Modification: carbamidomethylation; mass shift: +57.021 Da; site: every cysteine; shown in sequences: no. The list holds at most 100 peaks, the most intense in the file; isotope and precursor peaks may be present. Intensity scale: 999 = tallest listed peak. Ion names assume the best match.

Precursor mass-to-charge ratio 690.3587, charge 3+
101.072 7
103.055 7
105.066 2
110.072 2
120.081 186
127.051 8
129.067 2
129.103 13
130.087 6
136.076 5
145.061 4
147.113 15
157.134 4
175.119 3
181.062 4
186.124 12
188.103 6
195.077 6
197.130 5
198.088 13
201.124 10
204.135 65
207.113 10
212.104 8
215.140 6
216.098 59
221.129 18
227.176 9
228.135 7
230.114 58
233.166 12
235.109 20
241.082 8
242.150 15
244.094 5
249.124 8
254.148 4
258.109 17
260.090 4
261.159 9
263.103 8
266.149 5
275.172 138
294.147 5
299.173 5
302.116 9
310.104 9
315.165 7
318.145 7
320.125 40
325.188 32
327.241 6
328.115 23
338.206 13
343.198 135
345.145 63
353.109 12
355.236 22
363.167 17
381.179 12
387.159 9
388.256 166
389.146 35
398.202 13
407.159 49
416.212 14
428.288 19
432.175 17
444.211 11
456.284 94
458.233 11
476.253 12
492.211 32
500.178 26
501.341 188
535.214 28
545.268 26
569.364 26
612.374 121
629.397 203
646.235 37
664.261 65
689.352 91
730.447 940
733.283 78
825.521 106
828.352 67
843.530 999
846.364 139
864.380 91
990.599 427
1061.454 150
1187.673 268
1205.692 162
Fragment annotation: 101.072 [Q immonium]; 120.081 [F immonium]; 129.067 [int(AG)]; 129.103 [y1-H2O]; 130.087 [y1-NH3]; 145.061 [a2]; 147.113 [y1]; 186.124 [y2-H2O]; 188.103 [int(SQ-CO)]; 197.130 [int(LT-H2O)]; 198.088 [int(SQ-H2O)]; 201.124 [int(SI)]; 204.135 [y2]; 207.113 [int(FS-CO)]; 212.104 [int(TQ-H2O)]; 215.140 [int(LT)]; 216.098 [int(SQ)]; 221.129 [int(TF-CO)]; 227.176 [int(LL)]; 228.135 [int(IN)]; 230.114 [int(TQ)]; 233.166 [int(FL-CO)]; 235.109 [int(FS)]; 242.150 [int(QL)]; 249.124 [int(TF)]; 258.109 [int(QE)]; 261.159 [int(FL)]; 263.103 [int(DF)]; 275.172 [y3]; 302.116 [b3-H2O]; 315.165 [int(SIN)]; 320.125 [b3]; 325.188 [int(LTQ-H2O)]; 343.198 [int(LTQ)]; 355.236 [int(QLL)]; 363.167 [int(FSQ)]; 388.256 [y4]; 389.146 [b4-H2O]; 407.159 [b4]; 416.212 [int(SINT)]; 432.175 [int(SQES)]; 444.211 [int(ESIN)]; 456.284 [int(LTQL)]; 476.253 [int(INTF)]; 492.211 [int(FSQE)]; 501.341 [y5]; 535.214 [b5]; 612.374 [y6-NH3]; 629.397 [y6]; 664.261 [b6]; 730.447 [y7]; 733.283 [b7-H2O]; 825.521 [y8-H2O]; 843.530 [y8]; 846.364 [b8-H2O]; 864.380 [b8]; 990.599 [y9]; 1061.454 [b10-H2O]; 1187.673 [y11-H2O]; 1205.692 [y11]
Best match: GDFSQESINTFLTQLLAGK
Confidence: secure
Next best: none
Chemical formula: C92H145N23O31; Calculated monoisotopic mass: 2068.0477 Da; Error: +3.2 ppm; Stretches of unproven order: G1-F3, S7-I8, N9-T10

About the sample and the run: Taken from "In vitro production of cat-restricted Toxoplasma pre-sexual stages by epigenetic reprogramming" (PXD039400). The study covers Homo sapiens and Toxoplasma gondii RH. Sample conditions: strain: RH AP2XII-1 mAID / AP2XI-2 mAID; material: infected human foreskin fibroblast cells; genotype: AP2XII-1 and AP2XI-2 conditional double knockdown (auxin-inducible degron); treatment: indole-3-acetic acid (AP2 depletion); time: 48 h; medium: DMEM with 10% fetal bovine serum. The sample was digested using trypsin. The peptides were measured on Q Exactive HF.